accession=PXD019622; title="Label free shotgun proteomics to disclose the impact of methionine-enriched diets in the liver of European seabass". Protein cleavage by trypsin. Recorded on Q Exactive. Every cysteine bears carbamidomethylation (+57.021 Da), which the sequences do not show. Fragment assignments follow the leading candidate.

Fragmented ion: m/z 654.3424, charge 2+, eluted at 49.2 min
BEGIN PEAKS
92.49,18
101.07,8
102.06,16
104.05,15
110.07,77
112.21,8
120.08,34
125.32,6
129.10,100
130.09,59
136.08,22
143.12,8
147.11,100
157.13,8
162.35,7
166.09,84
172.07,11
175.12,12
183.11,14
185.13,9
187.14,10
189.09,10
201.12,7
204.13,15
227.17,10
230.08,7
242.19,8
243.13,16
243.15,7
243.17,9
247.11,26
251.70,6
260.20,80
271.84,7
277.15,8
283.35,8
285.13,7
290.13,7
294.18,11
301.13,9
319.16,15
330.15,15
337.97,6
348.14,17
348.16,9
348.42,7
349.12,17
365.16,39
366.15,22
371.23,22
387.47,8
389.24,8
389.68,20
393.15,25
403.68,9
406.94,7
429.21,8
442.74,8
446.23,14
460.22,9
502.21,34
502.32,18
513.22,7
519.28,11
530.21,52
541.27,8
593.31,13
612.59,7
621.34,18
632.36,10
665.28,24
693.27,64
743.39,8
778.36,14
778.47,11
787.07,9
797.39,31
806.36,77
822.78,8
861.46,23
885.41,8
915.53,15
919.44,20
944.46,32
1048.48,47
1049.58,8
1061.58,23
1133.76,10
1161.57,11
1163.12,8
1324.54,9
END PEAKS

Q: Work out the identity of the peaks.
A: 147.11 (y1), 129.10 (y1-H2O), 260.20 (y2), 806.36 (b7), 110.07 (Imm-H), 693.27 (b6), 130.09 (y1-NH3), 530.21 (b5), 1048.48 (b9), 365.16 (a4), 502.21 (a5), 393.15 (b4), 665.28 (a6), 136.08 (Imm-Y), 371.23 (y3-H2O), 919.44 (b8), 502.32 (y4), 243.13 (internal-IE), 102.06 (Imm-E), 915.53 (y7), 778.36 (a7), 519.28 (internal-YIIE), 778.47 (y6), 1161.57 (b10), 227.17 (internal-II), 403.68 (b7^2+), 243.17 (y2-NH3), 460.22 (b8^2+), 301.13 (internal-HY), 242.19 (y2-H2O), 389.24 (y3), 101.07 (Imm-Q), 277.15 (internal-YI)

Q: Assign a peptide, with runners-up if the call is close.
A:
  (pyro)-QGSHHYIIELK (99%)
Probably mixed in: NNHFGFGAGNFK/2 at m/z 655.31, with 294.18 (y2), 366.15 (b3), 513.22 (b4), 593.31 (y6), 797.39 (y8), 944.46 (y9)